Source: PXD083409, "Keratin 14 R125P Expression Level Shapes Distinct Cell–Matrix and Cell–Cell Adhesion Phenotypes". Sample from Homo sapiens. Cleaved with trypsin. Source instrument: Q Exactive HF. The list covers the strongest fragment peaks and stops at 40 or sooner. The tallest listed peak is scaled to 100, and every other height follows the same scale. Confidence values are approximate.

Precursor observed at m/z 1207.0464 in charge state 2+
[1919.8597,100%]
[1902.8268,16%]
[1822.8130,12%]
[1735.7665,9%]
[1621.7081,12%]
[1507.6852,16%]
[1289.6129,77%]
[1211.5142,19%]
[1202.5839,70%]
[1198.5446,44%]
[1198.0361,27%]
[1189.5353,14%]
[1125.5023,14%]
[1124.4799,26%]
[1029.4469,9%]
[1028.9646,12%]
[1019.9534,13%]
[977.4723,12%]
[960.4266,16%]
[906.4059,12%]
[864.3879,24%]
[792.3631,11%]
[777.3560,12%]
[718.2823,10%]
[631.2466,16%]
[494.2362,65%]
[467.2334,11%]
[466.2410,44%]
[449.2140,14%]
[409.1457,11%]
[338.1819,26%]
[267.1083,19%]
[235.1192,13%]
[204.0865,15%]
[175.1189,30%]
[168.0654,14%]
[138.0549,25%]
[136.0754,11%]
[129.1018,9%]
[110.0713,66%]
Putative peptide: LNEHPSNNW[+31.9898]SPQLSYFEYR
Est. probability: 90%
Modifications: dioxidation on W9
Elemental formula: C108H149N29O35
Intensity explained: 87%
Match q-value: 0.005
Species: Homo sapiens
Measured neutral mass: 2412.078 Da
Peaks accounted for: 175.12 y(1); 338.18 y(2); 777.36 y(5); 864.39 y(6); 977.47 y(7); 1202.58 y(9); 1289.61 y(10); 1507.69 y(11); 1735.77 y(13); 1822.81 y(14); 1919.86 y(15); 960.43 y(15)++; 1028.96 y(16)++; 494.24 b(4); 792.36 b(7); 906.41 b(8); 1124.48 b(9); 1211.51 b(10); 449.21 y(3)-H2O; 1902.83 y(15)-NH3; 1019.95 y(16)-H2O++; 1029.45 b(17)-H2O++; 466.24 a(4); 1198.04 parent-H2O++; 1198.54 parent-NH3++; 235.12 HP internal; 267.11 EH internal; 631.25 PSNNW[+31.9898] internal; 718.28 PSNNW[+31.9898]S internal; 110.07 Imm-H; 136.08 Imm-Y